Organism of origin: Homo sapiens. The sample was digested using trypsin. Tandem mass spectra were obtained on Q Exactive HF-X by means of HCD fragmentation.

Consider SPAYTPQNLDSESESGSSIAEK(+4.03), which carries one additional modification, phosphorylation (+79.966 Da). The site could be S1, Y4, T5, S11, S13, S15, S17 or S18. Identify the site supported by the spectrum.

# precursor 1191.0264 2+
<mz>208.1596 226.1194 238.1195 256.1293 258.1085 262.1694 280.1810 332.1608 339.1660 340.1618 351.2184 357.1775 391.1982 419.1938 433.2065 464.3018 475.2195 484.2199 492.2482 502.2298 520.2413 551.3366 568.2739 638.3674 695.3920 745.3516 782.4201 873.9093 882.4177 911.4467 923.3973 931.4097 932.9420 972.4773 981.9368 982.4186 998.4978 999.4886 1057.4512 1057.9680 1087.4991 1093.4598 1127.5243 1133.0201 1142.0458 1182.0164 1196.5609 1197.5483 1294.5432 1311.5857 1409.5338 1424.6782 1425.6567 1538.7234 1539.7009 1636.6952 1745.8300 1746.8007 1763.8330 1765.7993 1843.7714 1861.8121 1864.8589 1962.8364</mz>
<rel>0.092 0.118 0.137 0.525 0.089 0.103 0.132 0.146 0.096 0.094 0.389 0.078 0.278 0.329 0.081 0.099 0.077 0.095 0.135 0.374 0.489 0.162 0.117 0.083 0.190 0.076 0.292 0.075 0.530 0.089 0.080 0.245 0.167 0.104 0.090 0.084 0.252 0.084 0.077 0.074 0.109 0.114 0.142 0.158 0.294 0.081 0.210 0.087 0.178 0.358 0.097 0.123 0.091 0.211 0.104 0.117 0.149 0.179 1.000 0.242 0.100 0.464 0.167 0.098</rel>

The residue carrying it is S11: SPAYTPQNLDS(+79.97)ESESGSSIAEK(+4.03). S11 fits y10 at 998.4978 and y11 at 1127.5243; the alternative, S13, fails to. The evidence from y8 at 782.4201, y10 at 998.4978 and y11 at 1127.5243 fits S11 and not S15. The modification must be on S11, not on T5, to fit b5 at 520.2413, y17^2 at 931.4097 and y17 at 1861.8121.

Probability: 0.98
Ions assigned:
m/z 226.12: int PQ
m/z 238.12: b3-H2O
m/z 256.13: b3
m/z 262.17: y2-H2O
m/z 280.18: y2
m/z 332.16: int PAY
m/z 340.16: int PQN
m/z 351.22: y3
m/z 391.20: a4
m/z 419.19: b4
m/z 433.21: int PAYT
m/z 464.30: y4
m/z 492.25: a5
m/z 502.23: b5-H2O
m/z 520.24: b5
m/z 551.34: y5
m/z 568.27: int PQNLD
m/z 638.37: y6
m/z 695.39: y7
m/z 745.35: b7
m/z 782.42: y8
m/z 882.42: y17-H3PO4^2
m/z 911.45: y9
m/z 931.41: y17^2
m/z 932.94: y18-H3PO4^2
m/z 972.48: b9
m/z 981.94: y18^2
m/z 998.50: y10
m/z 1087.50: b10
m/z 1127.52: y11
m/z 1142.05: prec-H3PO4^2
m/z 1182.02: prec-H2O^2
m/z 1196.56: y12-H3PO4
m/z 1294.54: y12
m/z 1311.59: y13-H3PO4
m/z 1424.68: y14-H3PO4
m/z 1538.72: y15-H3PO4
m/z 1636.70: y15
m/z 1763.83: y17-H3PO4
m/z 1843.77: y17-H2O
m/z 1861.81: y17
m/z 1864.86: y18-H3PO4
m/z 1962.84: y18